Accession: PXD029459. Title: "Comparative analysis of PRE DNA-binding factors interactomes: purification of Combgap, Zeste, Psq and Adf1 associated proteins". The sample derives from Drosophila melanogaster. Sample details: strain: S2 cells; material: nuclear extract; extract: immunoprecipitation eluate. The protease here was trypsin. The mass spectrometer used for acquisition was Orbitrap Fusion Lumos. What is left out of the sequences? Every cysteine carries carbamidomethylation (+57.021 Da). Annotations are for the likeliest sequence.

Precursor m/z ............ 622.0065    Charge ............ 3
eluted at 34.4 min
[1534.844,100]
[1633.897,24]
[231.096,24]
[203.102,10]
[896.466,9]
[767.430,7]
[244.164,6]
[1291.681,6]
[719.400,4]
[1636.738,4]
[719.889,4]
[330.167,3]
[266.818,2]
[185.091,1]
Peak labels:
185.091 → int PS
203.102 → a2
231.096 → b2
244.164 → y2
330.167 → b3
719.400 → y14++
896.466 → y8
1534.844 → y15
1633.897 → y16
Sequences that fit:
1) TEVPSVGVAKPSEPELPK: fairly high, 90%
Modified residues: none | Molecular formula: C83H138N20O28 | Calculated mass: 1862.9989 Da | Explained intensity: 89% | Bonds covered: 5 of 17 | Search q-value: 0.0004 | Protein match: LD12946p (MSBP, Q9VXM4) | Protein positions: 61-78 | Measured neutral mass: 1862.998 Da